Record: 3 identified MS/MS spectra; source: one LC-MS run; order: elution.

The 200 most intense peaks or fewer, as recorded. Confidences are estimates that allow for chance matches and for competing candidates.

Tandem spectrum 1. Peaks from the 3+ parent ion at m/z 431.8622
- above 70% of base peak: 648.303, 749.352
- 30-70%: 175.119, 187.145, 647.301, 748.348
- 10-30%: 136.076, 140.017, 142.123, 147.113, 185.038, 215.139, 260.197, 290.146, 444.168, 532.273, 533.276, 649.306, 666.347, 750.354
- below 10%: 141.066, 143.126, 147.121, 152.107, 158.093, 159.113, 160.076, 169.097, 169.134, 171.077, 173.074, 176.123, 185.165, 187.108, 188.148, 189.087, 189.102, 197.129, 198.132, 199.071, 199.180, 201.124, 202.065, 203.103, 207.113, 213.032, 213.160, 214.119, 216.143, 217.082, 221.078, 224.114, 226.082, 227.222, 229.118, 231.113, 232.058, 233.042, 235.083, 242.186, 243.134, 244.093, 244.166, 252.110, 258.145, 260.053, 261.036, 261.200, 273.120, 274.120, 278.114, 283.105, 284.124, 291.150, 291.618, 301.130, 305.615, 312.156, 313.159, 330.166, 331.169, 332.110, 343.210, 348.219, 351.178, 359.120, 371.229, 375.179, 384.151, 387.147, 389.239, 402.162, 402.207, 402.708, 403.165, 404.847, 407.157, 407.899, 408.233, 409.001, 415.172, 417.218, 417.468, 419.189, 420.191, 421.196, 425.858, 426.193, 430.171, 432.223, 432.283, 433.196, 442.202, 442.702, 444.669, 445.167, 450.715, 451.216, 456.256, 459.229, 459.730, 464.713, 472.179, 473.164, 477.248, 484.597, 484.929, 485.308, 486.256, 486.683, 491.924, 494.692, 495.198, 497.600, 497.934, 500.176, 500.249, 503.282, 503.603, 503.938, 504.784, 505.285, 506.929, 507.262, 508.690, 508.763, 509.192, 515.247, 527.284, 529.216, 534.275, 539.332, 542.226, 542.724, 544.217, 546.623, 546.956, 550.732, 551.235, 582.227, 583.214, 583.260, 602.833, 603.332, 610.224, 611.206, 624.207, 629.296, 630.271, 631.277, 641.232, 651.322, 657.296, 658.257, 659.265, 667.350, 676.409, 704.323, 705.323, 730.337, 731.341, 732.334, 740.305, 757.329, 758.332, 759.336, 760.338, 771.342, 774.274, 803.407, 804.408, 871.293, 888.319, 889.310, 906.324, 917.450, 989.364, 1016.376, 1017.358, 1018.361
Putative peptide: QC[+45.9877]VNHYNEIK
Chance of being right: 0.90
Protein's organism: Danio rerio
Labelled peaks:
  147.113 y1
  260.197 y2
  389.239 y3
  503.282 y4
  666.347 y5
  803.407 y6
  402.207 y6++
  917.450 y7
  459.229 y7++
  508.763 y8++
  583.260 y9++
  242.186 y2-H2O
  371.229 y3-H2O
  486.256 y4-NH3
  450.715 y7-NH3++
  500.249 y8-NH3++
  260.053 b2-H2O
  261.036 b2-NH3
  359.120 b3-H2O
  473.164 b4-H2O
  610.224 b5-H2O
  611.206 b5-NH3
  305.615 b5-H2O++
  774.274 b6-NH3
  387.147 b6-H2O++
  888.319 b7-NH3
  444.168 b7-H2O++
  1016.376 b8-H2O
  1017.358 b8-NH3
  508.690 b8-H2O++
  425.858 precursor-H2O+++
  136.076 imm(Y)
  261.200 y2 13C
  402.708 y6++ 13C
  426.193 precursor-H2O+++ 13C
  444.669 b7-H2O++ 13C
  445.167 b7-H2O++ 13C2
  451.216 y7-NH3++ 13C
  459.730 y7++ 13C
  509.192 b8-H2O++ 13C
  667.350 y5 13C
  804.408 y6 13C
  1018.361 b8-NH3 13C

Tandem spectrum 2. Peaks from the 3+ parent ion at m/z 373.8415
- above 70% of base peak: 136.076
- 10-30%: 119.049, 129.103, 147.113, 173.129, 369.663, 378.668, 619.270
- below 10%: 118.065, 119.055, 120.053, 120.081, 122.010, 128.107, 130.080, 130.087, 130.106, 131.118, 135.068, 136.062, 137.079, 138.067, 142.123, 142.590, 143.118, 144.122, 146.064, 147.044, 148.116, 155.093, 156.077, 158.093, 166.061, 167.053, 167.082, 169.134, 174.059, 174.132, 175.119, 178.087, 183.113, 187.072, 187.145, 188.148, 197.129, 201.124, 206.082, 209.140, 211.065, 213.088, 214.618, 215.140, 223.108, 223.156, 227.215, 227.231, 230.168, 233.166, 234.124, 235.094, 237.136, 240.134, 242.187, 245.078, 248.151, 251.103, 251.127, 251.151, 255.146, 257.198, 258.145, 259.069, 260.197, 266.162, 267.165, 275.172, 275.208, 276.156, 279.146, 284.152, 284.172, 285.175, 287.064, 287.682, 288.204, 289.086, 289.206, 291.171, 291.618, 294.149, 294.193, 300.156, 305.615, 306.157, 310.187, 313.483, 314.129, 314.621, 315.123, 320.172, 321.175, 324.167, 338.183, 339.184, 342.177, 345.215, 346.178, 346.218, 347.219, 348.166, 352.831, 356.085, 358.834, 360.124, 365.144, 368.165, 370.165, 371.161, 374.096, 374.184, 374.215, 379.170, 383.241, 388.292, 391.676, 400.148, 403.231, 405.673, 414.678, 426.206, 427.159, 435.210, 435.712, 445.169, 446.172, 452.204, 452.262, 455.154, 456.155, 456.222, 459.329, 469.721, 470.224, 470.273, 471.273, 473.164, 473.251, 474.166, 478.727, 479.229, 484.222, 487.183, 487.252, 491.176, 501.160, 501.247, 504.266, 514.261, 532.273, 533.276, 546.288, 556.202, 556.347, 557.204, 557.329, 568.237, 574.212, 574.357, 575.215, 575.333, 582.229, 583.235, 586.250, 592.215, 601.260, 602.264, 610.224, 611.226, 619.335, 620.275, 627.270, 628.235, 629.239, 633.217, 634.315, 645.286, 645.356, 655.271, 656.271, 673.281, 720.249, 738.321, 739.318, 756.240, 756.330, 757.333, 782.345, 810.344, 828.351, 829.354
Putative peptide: YSIHC[+45.9877]SVHK
Chance of being right: 0.90
Labelled peaks:
  147.113 y1
  284.172 y2
  142.590 y2++
  383.241 y3
  470.273 y4
  619.270 y5
  756.330 y6
  378.668 y6++
  435.210 y7++
  478.727 y8++
  251.103 b2
  501.247 b4
  251.127 b4++
  129.103 y1-H2O
  130.087 y1-NH3
  266.162 y2-H2O
  452.262 y4-H2O
  601.260 y5-H2O
  738.321 y6-H2O
  369.663 y6-H2O++
  426.206 y7-H2O++
  469.721 y8-H2O++
  346.178 b3-H2O
  223.108 a2
  473.251 a4
  368.165 precursor-NH3+++
  173.129 internal-SI-CO
  183.113 internal-SI-H2O
  201.124 internal-SI
  209.140 internal-VH-CO
  223.156 internal-IH-CO
  237.136 internal-VH
  251.151 internal-IH
  259.069 internal-HC[+45.9877]-CO
  287.064 internal-HC[+45.9877]
  306.157 internal-SVH-H2O
  320.172 internal-SIH-H2O
  324.167 internal-SVH
  338.183 internal-SIH
  356.085 internal-HC[+45.9877]S-H2O
  374.096 internal-HC[+45.9877]S
  400.148 internal-IHC[+45.9877]
  473.164 internal-HC[+45.9877]SV
  487.183 internal-SIHC[+45.9877]
  136.076 imm(Y)
  130.106 y1-H2O 13C
  137.079 imm(Y) 13C
  148.116 y1 13C
  174.132 internal-SI-CO 13C
  267.165 y2-H2O 13C
  285.175 y2 13C
  321.175 internal-SIH-H2O 13C
  339.184 internal-SIH 13C
  370.165 y6-H2O++ 13C
  379.170 y6++ 13C
  435.712 y7++ 13C
  470.224 y8-H2O++ 13C
  471.273 y4 13C
  474.166 internal-HC[+45.9877]SV 13C
  479.229 y8++ 13C
  602.264 y5-H2O 13C
  620.275 y5 13C
  739.318 y6-H2O 13C
  757.333 y6 13C

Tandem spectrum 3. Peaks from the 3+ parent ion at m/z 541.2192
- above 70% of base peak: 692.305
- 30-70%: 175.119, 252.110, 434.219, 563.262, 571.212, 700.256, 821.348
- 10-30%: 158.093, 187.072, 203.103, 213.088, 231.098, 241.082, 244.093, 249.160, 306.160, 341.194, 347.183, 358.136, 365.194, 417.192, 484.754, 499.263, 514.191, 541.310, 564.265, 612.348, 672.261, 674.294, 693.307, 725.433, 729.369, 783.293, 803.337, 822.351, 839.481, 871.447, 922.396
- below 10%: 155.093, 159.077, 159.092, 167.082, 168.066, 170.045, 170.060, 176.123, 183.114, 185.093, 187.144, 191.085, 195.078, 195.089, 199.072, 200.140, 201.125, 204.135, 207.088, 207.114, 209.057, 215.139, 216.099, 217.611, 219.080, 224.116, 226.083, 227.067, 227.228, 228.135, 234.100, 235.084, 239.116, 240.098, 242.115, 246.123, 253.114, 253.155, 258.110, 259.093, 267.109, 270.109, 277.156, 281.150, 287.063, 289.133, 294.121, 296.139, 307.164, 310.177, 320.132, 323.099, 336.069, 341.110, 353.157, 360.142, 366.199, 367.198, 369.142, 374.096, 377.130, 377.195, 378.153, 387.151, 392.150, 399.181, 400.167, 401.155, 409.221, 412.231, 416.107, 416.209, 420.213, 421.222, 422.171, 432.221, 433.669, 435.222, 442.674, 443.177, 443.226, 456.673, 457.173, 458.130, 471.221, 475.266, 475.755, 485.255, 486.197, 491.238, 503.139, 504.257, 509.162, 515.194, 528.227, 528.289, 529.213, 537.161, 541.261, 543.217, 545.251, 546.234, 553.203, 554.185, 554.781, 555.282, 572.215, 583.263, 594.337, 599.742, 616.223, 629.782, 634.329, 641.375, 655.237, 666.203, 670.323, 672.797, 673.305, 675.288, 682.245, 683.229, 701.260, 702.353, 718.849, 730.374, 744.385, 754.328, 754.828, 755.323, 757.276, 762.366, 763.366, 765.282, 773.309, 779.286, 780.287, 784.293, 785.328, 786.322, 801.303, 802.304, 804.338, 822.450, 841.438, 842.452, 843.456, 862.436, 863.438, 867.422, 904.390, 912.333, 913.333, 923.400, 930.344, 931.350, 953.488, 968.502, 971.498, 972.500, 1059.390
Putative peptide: HNLC[+45.9877]GETEEEQMR
Chance of being right: 0.90
Protein's organism: Danio rerio
Labelled peaks:
  175.119 y1
  306.160 y2
  434.219 y3
  217.611 y3++
  563.262 y4
  692.305 y5
  821.348 y6
  922.396 y7
  252.110 b2
  365.194 b3
  514.191 b4
  571.212 b5
  700.256 b6
  801.303 b7
  401.155 b7++
  930.344 b8
  1059.390 b9
  158.093 y1-NH3
  289.133 y2-NH3
  416.209 y3-H2O
  417.192 y3-NH3
  545.251 y4-H2O
  546.234 y4-NH3
  674.294 y5-H2O
  803.337 y6-H2O
  904.390 y7-H2O
  234.100 b2-H2O
  235.084 b2-NH3
  347.183 b3-H2O
  553.203 b5-H2O
  554.185 b5-NH3
  682.245 b6-H2O
  683.229 b6-NH3
  783.293 b7-H2O
  392.150 b7-H2O++
  912.333 b8-H2O
  456.673 b8-H2O++
  224.116 a2
  486.197 a4
  543.217 a5
  672.261 a6
  773.309 a7
  159.077 internal-GE-CO
  187.072 internal-GE
  200.140 internal-NL-CO
  203.103 internal-ET-CO
  213.088 internal-ET-H2O
  228.135 internal-NL
  231.098 internal-ET
  240.098 internal-EQ-H2O
  241.082 internal-EE-H2O
  258.110 internal-EQ
  259.093 internal-EE
  336.069 internal-C[+45.9877]GE
  360.142 internal-ETE
  369.142 internal-EEQ-H2O
  377.130 internal-NLC[+45.9877]
  387.151 internal-EEQ
  176.123 y1 13C
  253.114 b2 13C
  307.164 y2 13C
  366.199 b3 13C
  435.222 y3 13C
  457.173 b8-H2O++ 13C
  515.194 b4 13C
  564.265 y4 13C
  572.215 b5 13C
  693.307 y5 13C
  701.260 b6 13C
  784.293 b7-H2O 13C
  802.304 b7 13C
  804.338 y6-H2O 13C
  822.351 y6 13C
  913.333 b8-H2O 13C
  923.400 y7 13C
  931.350 b8 13C

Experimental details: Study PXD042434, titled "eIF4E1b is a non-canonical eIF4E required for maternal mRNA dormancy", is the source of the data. The specimen is from Danio rerio. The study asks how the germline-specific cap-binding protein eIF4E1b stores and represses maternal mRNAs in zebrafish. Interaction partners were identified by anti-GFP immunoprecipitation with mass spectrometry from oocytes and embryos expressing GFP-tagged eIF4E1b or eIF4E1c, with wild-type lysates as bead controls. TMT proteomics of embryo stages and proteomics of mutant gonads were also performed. Anti-GFP agarose immunoprecipitation from oocyte or embryo lysates, on-bead tryptic digestion; nanoLC (PepMap C18, 120 min gradient) on Orbitrap Exploris 480 or Orbitrap Eclipse with FAIMS, data-dependent acquisition. The digest was prepared with trypsin. The method of fragmentation was HCD.